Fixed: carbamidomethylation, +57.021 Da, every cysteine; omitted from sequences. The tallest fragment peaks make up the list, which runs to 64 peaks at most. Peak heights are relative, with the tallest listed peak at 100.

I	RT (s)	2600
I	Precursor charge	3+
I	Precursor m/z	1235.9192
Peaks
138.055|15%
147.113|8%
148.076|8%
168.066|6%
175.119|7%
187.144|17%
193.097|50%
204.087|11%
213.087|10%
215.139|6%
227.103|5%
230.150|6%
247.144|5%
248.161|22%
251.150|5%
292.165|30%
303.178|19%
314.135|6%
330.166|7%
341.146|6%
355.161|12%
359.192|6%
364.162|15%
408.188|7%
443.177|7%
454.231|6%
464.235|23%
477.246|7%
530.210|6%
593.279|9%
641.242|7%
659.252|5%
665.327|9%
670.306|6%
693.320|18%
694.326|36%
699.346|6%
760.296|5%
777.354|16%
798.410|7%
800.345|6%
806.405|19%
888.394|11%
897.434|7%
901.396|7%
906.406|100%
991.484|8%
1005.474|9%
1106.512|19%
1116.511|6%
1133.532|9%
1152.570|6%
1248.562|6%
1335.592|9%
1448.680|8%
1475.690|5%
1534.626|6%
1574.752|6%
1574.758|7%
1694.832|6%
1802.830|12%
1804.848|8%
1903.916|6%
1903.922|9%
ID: TLDPEHLGQN(deam)GVQREEVPAADLSDQVPDTESETK - 0.98
Mods: deamidation on N10
Formula: C154H245N43O63
Monoisotopic mass: 3704.7289 Da
Precursor error: +1.8 ppm
Backbone bonds with an ion: 19 of 33
Protein: Complement C3 (C3, A0A9L0RG95)
Organism: Equus caballus
Neutral mass: 3704.736 Da
Order taken from the database: T1-L2, P4-H6, G8-Q9, G11-E16, P18-D21, P27-D28, S31-E32
Peak annotations: 147.11: y1; 187.14: a2; 213.09: int DP; 215.14: b2; 227.10: int PE; 230.15: y2-H2O; 248.16: y2; 251.15: int HL; 314.14: int PDT; 330.17: b3; 355.16: int PAAD; 359.19: y3-H2O; 364.16: int PEH; 443.18: int PDTE; 464.24: y4; 477.25: int PEHL; 530.21: int PDTES; 593.28: y5; 659.25: int PDTESE; 665.33: a6; 693.32: b6; 694.33: y6; 806.41: b7; 888.39: y8-H2O; 906.41: y8; 991.48: b9; 1005.47: y9; 1106.51: b10; 1116.51: y10-NH3; 1133.53: y10; 1248.56: y11; 1335.59: y12; 1448.68: y13; 1802.83: y17; 1804.85: b16; 1903.92: b17

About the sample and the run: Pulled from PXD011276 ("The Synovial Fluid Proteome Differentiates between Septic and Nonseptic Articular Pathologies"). Taxon: Equus caballus. Conditions of this sample: material: synovial fluid; health: healthy; collection: post mortem, abattoir; extract: ProteoMiner low-abundance protein enrichment, on-bead tryptic digest. Proteolytic enzyme: trypsin. Mass spectrometer used: Q Exactive.